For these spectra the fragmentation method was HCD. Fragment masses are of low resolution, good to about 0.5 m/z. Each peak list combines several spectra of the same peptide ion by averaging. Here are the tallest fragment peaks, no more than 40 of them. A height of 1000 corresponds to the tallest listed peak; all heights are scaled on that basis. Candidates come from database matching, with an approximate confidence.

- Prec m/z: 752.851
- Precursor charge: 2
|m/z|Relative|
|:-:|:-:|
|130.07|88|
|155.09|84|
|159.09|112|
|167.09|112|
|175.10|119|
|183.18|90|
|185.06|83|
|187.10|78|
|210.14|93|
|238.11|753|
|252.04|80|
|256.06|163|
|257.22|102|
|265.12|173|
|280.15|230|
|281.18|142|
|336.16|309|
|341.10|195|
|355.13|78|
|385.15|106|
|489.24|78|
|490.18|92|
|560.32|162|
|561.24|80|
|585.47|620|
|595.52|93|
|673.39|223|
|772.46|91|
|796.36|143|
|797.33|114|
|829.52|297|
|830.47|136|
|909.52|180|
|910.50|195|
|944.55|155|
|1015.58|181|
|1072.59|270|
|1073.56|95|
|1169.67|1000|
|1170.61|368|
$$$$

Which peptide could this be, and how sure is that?
* S[Phospho]PAPGADGVLAWQR 99%

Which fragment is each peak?
m/z 1169.67: y11
m/z 238.11: b3-H3PO4
m/z 585.47: y11 2+
m/z 1170.61: y11 13C
m/z 336.16: b3
m/z 829.52: y7
m/z 1072.59: y10
m/z 673.39: y5
m/z 1015.58: y9
m/z 265.12: b2
m/z 560.32: y4
m/z 944.55: y8
m/z 830.47: y7 13C
m/z 175.10: y1
m/z 159.09: W immonium
m/z 167.09: b2-H3PO4
m/z 1073.56: y10 13C
m/z 490.18: b5
m/z 772.46: y6
m/z 561.24: b6
m/z 489.24: y3

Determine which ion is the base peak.
Identity of m/z 1169.67: y11 - the last 11 residues (PGADGVLAWQR), charge 1+.

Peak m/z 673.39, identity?
m/z 673.39 = y5; the last 5 residues (LAWQR), charge 1+.

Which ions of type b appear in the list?
b2, b3, b5 and b6.